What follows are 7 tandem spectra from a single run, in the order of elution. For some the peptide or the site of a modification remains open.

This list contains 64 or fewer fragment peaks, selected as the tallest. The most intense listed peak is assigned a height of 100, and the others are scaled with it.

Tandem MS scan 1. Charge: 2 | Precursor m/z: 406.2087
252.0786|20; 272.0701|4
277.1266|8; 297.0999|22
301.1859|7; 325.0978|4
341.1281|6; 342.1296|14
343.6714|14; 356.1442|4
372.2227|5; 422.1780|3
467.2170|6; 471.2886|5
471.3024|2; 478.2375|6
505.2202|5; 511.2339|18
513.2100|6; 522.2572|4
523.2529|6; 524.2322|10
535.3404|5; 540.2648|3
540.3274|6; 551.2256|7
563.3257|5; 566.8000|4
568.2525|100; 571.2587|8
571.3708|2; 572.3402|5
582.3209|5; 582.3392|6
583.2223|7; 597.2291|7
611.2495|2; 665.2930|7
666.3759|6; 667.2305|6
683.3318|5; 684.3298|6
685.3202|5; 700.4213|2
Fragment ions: 301.1859 -> y3 | 341.1281 -> b3 | 372.2227 -> y4 | 422.1780 -> b4-18 | 471.2886 -> y5 | 511.2339 -> b5 | 568.2525 -> b6
Match: C(cam)PT(-h2o)VAGPK (0.60)
Observed mass: 810.403 Da

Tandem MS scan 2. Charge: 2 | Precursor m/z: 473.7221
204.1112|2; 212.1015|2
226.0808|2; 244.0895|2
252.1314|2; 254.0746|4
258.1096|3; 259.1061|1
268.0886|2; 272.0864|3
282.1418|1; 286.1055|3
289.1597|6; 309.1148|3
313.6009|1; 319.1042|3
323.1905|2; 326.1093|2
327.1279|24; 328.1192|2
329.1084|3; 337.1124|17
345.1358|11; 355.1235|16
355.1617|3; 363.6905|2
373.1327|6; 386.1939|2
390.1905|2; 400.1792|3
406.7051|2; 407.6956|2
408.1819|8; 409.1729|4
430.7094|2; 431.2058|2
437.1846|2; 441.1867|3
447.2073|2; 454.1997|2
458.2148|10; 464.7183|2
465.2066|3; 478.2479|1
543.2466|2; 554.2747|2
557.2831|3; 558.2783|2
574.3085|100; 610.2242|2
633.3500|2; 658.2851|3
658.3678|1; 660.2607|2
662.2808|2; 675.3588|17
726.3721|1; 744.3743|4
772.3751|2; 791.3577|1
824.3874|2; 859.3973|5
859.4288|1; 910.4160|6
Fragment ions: 244.0895 -> a3 | 254.0746 -> b3-18 | 272.0864 -> b3 | 289.1597 -> y2 | 345.1358 -> a4 | 355.1235 -> b4-18 | 363.6905 -> y6-18(2+) | 373.1327 -> b4 | 454.1997 -> b5-18 | 458.2148 -> y3-17 | 464.7183 -> parent-18(2+) | 465.2066 -> parent-17(2+) | 557.2831 -> y4-17 | 574.3085 -> y4 | 658.2851 -> b6 | 675.3588 -> y5 | 726.3721 -> y6-18 | 744.3743 -> y6 | 859.3973 -> y7
Match: SDS(-h2o)TVWNR (0.75); alternatively SD(-h2o)STVWNR (0.10)
The fragments leave the site open.
Observed mass: 945.430 Da

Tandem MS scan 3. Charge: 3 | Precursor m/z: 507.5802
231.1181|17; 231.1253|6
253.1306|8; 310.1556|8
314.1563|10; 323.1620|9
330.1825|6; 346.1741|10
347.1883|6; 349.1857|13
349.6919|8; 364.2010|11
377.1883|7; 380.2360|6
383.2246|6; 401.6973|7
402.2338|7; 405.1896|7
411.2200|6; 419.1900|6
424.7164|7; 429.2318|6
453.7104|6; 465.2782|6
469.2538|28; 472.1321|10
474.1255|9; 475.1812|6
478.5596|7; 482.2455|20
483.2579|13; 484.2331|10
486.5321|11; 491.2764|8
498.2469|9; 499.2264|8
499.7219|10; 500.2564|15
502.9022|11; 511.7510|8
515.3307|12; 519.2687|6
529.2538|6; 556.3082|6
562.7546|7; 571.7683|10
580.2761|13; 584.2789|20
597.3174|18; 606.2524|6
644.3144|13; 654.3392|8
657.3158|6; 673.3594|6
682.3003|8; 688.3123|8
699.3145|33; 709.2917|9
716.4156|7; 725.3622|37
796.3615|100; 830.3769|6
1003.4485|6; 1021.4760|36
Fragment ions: 346.1741 -> b3-17 | 453.7104 -> y7-18(2+) | 469.2538 -> y3 | 475.1812 -> int(PDDF) | 482.2455 -> b4-18 | 500.2564 -> b4 | 584.2789 -> y4 | 597.3174 -> b5 | 699.3145 -> y5 | 725.3622 -> b6 | 796.3615 -> y6 | 1003.4485 -> y8-18 | 1021.4760 -> y8
Match: AYKHPQPDDFFR (0.99)
Bonds covered: 6 of 11
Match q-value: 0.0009
Observed mass: 1519.719 Da

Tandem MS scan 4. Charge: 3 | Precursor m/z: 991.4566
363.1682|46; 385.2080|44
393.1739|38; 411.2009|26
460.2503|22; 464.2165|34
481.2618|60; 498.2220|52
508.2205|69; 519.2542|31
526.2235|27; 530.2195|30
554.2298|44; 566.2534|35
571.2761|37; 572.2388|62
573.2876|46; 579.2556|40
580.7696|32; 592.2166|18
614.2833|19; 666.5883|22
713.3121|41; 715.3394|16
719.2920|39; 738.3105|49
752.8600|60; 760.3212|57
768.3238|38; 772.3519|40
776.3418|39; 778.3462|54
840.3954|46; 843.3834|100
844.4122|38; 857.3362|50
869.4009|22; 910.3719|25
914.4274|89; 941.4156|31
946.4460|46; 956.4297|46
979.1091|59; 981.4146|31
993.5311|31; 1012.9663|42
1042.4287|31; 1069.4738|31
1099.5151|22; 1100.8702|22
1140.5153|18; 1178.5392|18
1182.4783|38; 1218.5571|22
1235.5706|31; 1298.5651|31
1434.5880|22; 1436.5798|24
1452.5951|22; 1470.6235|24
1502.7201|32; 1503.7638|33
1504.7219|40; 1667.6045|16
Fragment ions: 363.1682 -> int(YQA) | 411.2009 -> b5-18 | 526.2235 -> b6-18 | 554.2298 -> y4-18 | 572.2388 -> y4 | 580.7696 -> y10-18(2+) | 760.3212 -> b8-18 | 772.3519 -> y6 | 778.3462 -> b8 | 843.3834 -> y7 | 914.4274 -> y8 | 941.4156 -> b9 | 1069.4738 -> b10 | 1140.5153 -> b11 | 1178.5392 -> y10 | 1218.5571 -> y11-17 | 1235.5706 -> y11 | 1452.5951 -> b14-18 | 1470.6235 -> b14 | 1502.7201 -> y14
Match: GNASVN(deam)AYYQADNTPVAGYTAATVYM(ox)DK (0.65); alternatively GNASVNAYYQ(deam)ADNTPVAGYTAATVYM(ox)DK (0.05)
The fragments leave the site open.
Observed mass: 2971.348 Da

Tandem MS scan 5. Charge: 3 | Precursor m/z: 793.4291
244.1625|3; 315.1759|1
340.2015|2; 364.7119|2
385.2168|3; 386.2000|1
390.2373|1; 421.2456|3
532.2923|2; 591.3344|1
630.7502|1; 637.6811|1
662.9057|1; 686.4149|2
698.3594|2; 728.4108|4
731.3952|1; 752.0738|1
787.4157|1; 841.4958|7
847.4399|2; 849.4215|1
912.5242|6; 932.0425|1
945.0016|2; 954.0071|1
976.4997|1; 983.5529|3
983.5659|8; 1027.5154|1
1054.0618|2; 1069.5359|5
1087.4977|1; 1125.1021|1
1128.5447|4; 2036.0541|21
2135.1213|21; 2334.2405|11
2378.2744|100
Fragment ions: 244.1625 -> y2 | 315.1759 -> b5(2+) | 364.7119 -> b6(2+) | 385.2168 -> b3 | 421.2456 -> b7(2+) | 532.2923 -> b4 | 686.4149 -> y6 | 698.3594 -> y13(2+) | 728.4108 -> b6 | 787.4157 -> parent-18(3+) | 841.4958 -> b7 | 912.5242 -> b8 | 945.0016 -> b18-18(2+) | 954.0071 -> b18(2+) | 983.5659 -> b9 | 1027.5154 -> y9 | 1128.5447 -> y10 | 2036.0541 -> b19 | 2135.1213 -> b20 | 2378.2744 -> parent
Match: RLDFPVLAAPAVTFGDITEVPK plus a sodium ion in place of a proton (+21.982 Da), site not determined (0.90)
Source protein: RagB/SusD domain protein (Fjoh_0404, A5FMX2)
Observed mass: 2377.265 Da

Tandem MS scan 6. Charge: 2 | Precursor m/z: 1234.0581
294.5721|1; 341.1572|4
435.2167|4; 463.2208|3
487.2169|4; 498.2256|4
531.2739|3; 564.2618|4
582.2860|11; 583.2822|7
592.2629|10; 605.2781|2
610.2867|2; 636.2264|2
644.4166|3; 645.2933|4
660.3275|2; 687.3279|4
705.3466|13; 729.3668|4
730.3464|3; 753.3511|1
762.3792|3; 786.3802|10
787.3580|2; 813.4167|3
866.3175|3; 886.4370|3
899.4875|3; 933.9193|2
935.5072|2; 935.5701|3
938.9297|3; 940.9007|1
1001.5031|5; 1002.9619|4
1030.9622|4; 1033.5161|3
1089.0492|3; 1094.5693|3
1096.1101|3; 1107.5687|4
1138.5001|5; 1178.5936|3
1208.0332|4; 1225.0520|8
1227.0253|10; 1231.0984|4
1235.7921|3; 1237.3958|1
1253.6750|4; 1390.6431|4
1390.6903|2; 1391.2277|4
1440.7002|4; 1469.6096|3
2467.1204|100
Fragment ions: none
Match: none found
Observed mass: 2466.102 Da

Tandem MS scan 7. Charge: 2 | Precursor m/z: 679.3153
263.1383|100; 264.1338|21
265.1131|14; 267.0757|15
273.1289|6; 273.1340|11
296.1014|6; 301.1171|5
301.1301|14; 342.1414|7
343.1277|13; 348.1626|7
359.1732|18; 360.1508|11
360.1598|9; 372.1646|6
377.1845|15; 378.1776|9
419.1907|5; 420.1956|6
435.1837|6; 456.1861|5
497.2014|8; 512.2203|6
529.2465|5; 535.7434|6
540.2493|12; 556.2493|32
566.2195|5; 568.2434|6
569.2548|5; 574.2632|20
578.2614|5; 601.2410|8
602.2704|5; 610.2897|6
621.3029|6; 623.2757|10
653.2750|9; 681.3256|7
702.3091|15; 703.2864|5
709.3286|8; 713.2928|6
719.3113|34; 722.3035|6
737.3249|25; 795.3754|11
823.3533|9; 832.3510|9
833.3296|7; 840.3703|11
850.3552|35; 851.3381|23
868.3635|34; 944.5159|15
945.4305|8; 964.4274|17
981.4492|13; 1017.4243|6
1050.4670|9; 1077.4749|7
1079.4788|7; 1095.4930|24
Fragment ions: 263.1383 -> y2 | 273.1340 -> a2 | 301.1301 -> b2 | 359.1732 -> y3-18 | 360.1598 -> y3-17 | 372.1646 -> b3 | 377.1845 -> y3 | 456.1861 -> b4-17 | 556.2493 -> b5-18 | 574.2632 -> b5 | 621.3029 -> y5 | 709.3286 -> a6 | 719.3113 -> b6-18 | 737.3249 -> b6 | 840.3703 -> a7 | 850.3552 -> b7-18 | 851.3381 -> b7-17 | 868.3635 -> b7 | 964.4274 -> b8-17 | 981.4492 -> b8 | 1077.4749 -> b9-18 | 1095.4930 -> b9
Match: NWATTYMINPF (0.99)
Bonds covered: 7 of 10
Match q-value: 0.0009
Source protein: Porin (SAMN05444388_101124, A0A1M5FVJ1)
Observed mass: 1356.616 Da

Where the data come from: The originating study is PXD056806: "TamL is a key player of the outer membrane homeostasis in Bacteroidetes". Sample from Flavobacterium johnsoniae. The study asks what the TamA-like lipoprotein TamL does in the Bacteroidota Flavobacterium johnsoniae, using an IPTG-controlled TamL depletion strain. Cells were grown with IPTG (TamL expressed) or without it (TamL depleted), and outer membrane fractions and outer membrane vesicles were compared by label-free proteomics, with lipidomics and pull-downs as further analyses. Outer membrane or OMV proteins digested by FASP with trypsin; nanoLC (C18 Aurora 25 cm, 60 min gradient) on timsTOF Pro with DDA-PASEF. Sample details: medium: CYE medium. The sample was digested using trypsin. Measured on timsTOF Pro.